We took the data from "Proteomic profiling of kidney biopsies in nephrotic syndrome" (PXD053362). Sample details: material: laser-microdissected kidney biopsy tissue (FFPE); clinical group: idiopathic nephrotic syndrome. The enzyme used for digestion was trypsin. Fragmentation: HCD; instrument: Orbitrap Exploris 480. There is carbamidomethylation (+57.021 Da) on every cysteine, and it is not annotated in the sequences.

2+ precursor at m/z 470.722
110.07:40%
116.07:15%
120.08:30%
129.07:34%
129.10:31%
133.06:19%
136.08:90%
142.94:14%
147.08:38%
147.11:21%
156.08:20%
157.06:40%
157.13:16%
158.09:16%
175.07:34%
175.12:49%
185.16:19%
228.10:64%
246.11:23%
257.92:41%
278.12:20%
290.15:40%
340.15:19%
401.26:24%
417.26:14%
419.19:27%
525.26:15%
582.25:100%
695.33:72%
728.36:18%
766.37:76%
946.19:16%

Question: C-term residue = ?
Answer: Arginine [R].

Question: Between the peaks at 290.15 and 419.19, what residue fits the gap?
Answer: With a residue mass of 129.04, glutamate (E) matches the gap of 129.04.

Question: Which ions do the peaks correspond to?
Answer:
175.12	y(1) +R
290.15	y(2) +D
419.19	y(3) +E
582.25	y(4) +Y
695.33	y(5) +L
766.37	y(6) +A
175.07	b(2) +SS
246.11	b(3) +A
158.09	y(1)-NH3
157.06	b(2)-H2O
228.10	b(3)-H2O
147.08	a(2)
136.08	immonium Y

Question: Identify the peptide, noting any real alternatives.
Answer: SSALYEDR, probability 99%

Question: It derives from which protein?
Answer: Argininosuccinate synthase (ASS1, P00966), residues 79 to 86.

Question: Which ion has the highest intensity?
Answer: The peak at m/z 582.25 is y(4): the last 4 residues (YEDR), charge 1+.

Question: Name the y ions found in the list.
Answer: y1, y2, y3, y4, y5 and y6.